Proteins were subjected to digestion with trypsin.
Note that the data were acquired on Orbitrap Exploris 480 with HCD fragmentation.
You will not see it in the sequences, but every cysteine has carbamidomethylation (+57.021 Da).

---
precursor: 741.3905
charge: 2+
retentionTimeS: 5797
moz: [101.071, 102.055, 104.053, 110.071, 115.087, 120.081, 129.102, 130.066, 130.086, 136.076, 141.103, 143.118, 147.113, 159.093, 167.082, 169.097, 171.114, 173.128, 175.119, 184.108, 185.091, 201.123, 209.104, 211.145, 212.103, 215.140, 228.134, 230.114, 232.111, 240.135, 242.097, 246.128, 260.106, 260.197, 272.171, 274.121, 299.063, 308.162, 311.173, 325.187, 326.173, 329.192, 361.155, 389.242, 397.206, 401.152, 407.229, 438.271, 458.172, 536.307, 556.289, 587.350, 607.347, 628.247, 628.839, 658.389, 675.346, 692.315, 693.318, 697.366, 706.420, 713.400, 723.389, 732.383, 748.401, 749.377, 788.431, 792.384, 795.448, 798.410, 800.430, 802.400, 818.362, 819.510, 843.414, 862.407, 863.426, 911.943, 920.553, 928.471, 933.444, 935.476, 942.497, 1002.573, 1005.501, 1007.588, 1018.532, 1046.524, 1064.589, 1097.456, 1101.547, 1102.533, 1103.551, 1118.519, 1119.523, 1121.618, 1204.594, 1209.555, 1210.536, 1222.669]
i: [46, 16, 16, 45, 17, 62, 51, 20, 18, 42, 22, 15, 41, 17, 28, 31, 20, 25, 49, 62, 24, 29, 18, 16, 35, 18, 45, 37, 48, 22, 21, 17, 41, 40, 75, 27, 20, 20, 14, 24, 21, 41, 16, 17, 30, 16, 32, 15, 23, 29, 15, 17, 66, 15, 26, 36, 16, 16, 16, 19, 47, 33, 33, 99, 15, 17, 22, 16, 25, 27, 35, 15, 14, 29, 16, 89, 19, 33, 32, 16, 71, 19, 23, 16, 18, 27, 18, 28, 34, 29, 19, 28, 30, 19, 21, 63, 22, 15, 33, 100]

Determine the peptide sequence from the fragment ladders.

Precursor m/z 741.3905 at 2+ works out to 1480.766 Da neutral mass.

From the C-terminus, the y series, with water plus one proton (19.018) as its origin:
y1 147.113: +128.095 = K
y2 260.197: +113.084 = L/I
y3 389.242: +129.045 = E
y4 536.307: +147.065 = F
y5 607.347: +71.040 = A
y6 706.420: +99.073 = V
y7 819.510: +113.090 = L/I
y8 920.553: +101.043 = T
y9 1007.588: +87.035 = S
y 1121.618: +114.030 = tentatively N, or G + G
y 1222.669: +101.051 = T
Step from the last y ion to MH+: 259.10 = a gap (could be C(+57.02) + V, or M + Q, in either order)

Start at 1.007 (a proton) and follow the b series from the N-terminus:
b2 260.106: +259.099 = a gap (could be C(+57.02) + V, or M + Q, in either order)
b3 361.155: +101.049 = T

Combined: [259.099 Da]T[114.030 Da]STLVAFELK. These steps give only the mass of each gap. L = Leu or Ile.

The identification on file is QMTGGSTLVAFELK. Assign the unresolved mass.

QM accounts for the 259.099 gap (calc. 259.099).
GG accounts for the 114.030 gap (calc. 114.043).
Peptide mass: 1480.760 Da (calculated).

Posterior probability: 99%
Fragment annotation:
- a1, 101.071
- E immonium, 102.055
- M immonium, 104.053
- F immonium, 120.081
- y1-18, 129.102
- y1-17, 130.086
- y1, 147.113
- a2, 232.111
- b2-18, 242.097
- b2, 260.106
- y2, 260.197
- b3, 361.155
- y3, 389.242
- b4-17, 401.152
- b5-17, 458.172
- y4, 536.307
- y5, 607.347
- y6, 706.420
- precursor-18^2+, 732.383
- y7, 819.510
- y8, 920.553
- b10-18, 928.471
- y9, 1007.588
- y10, 1064.589
- y11, 1121.618
- y12, 1222.669